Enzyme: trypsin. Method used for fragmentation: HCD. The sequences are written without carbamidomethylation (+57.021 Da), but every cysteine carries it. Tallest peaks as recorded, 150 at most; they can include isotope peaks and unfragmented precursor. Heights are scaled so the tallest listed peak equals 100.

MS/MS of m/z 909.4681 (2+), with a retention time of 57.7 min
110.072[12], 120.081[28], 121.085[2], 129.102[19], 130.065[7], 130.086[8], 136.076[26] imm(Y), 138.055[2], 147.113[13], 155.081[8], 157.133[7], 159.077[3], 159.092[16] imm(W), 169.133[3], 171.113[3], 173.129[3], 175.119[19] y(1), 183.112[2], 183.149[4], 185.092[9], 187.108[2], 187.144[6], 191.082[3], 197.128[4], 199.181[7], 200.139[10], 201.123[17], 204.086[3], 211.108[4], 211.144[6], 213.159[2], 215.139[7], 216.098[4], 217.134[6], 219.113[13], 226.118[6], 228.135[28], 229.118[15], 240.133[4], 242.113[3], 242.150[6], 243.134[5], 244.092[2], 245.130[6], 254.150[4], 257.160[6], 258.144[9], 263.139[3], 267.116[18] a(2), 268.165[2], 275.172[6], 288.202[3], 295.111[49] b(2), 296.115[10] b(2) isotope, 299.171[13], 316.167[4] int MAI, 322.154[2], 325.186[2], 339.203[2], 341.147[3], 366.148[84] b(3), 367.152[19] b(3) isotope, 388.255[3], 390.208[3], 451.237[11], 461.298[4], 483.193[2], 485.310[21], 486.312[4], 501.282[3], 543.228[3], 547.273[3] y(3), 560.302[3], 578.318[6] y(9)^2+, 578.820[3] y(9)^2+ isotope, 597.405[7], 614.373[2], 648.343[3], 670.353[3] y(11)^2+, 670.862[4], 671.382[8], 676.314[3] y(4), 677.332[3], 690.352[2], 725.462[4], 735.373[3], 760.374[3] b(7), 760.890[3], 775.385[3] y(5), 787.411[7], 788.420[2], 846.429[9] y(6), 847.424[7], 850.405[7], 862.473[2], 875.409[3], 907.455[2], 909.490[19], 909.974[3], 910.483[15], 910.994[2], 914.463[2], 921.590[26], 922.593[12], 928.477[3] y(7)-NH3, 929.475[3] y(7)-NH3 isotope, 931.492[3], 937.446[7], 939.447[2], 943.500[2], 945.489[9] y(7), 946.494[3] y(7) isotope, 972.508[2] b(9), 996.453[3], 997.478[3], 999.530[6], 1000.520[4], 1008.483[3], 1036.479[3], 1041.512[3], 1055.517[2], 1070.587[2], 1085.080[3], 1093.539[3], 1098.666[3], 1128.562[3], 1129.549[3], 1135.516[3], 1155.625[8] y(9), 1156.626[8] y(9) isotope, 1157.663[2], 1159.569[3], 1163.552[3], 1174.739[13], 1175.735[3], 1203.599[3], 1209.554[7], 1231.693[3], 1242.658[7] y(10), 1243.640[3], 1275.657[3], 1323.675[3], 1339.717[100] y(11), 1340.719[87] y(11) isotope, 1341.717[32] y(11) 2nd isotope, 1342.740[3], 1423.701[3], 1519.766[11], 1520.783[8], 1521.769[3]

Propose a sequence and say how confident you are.
YMAIPSPLVAVEWWR
Estimated confidence: 99%
Other candidates: nothing close

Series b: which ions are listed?
b2, b3, b7 and b9.

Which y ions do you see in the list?
y1, y3, y4, y5, y6, y7, y9, y10 and y11.